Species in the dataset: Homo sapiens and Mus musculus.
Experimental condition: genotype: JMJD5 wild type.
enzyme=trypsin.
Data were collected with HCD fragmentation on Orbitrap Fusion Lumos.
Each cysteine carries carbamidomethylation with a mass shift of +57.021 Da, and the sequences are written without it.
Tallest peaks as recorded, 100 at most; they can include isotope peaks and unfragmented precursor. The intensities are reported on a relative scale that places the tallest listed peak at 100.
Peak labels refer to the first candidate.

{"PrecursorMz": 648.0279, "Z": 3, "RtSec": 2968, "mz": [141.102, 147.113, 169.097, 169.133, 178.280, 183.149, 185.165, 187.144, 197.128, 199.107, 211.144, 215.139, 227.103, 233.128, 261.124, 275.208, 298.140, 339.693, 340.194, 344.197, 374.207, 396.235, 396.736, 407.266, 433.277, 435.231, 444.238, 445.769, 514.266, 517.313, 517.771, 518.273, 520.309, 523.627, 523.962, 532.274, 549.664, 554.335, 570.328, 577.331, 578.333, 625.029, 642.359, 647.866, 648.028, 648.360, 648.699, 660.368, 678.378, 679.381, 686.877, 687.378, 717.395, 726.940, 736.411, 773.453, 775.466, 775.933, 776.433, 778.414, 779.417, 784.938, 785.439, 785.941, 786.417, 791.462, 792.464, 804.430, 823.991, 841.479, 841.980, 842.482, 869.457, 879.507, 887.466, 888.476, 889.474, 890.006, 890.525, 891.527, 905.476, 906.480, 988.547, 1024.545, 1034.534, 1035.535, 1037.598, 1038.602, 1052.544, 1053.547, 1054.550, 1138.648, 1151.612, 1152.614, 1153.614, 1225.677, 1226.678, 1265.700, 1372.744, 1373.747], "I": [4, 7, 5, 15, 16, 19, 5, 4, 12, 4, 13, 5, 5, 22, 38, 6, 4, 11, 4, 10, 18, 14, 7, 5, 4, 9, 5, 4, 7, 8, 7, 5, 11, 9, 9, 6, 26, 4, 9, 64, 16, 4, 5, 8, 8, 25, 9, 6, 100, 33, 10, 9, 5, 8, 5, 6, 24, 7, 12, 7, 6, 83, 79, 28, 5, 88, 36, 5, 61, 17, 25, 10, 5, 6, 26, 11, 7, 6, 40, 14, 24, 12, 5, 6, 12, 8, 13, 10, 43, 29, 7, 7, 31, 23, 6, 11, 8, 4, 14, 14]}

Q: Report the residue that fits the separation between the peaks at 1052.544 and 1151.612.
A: Gap of 99.068 observed, consistent with residue mass 99.068 for valine (V).

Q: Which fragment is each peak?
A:
147.113	y1 +K
275.208	y2 +K
433.277	y4 +SA
520.309	y5 +S
577.331	y6 +G
678.378	y7 +T
339.693	y7^2
791.462	y8 +L
396.235	y8^2
890.525	y9 +V
445.769	y9^2
1037.598	y10 +F
1138.648	y11 +T
1225.677	y12 +S
1372.744	y13 +F
686.877	y13^2
736.411	y14^2 +V
784.938	y15^2 +P
523.627	y15^3
841.479	y16^2 +L
890.006	y17^2 +P
261.124	b2 +YP
374.207	b3 +L
570.328	b5 +PV
717.395	b6 +F
804.430	b7 +S
905.476	b8 +T
1052.544	b9 +F
1151.612	b10 +V
660.368	y7-18
773.453	y8-18
775.933	y15-18^2
786.417	b7-18
887.466	b8-18
1034.534	b9-18
233.128	a2
776.433	a7
1024.545	a9
648.028	precursor^3
169.133	internal-PV-28
183.149	internal-PL-28
187.144	internal-LT-28
197.128	internal-PV
211.144	internal-PL
215.139	internal-LT
344.197	internal-PVF
407.266	internal-PLPV
532.274	internal-PVFST
554.335	internal-PLPVF
340.194	y7^2 13C
396.736	y8^2 13C
523.962	y15^3 13C
578.333	y6 13C
679.381	y7 13C
687.378	y13^2 13C
785.439	y15^2 13C
785.941	y15^2 13C2
792.464	y8 13C
841.980	y16^2 13C
842.482	y16^2 13C2
888.476	b8-18 13C
889.474	b8-18 13C2
891.527	y9 13C
906.480	b8 13C
1035.535	b9-18 13C
1038.602	y10 13C
1053.547	b9 13C
1054.550	b9 13C2
1152.614	b10 13C
1153.614	b10 13C2
1226.678	y12 13C
1373.747	y13 13C

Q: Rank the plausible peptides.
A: YPLPVFSTFVLTGSSAKK, near certain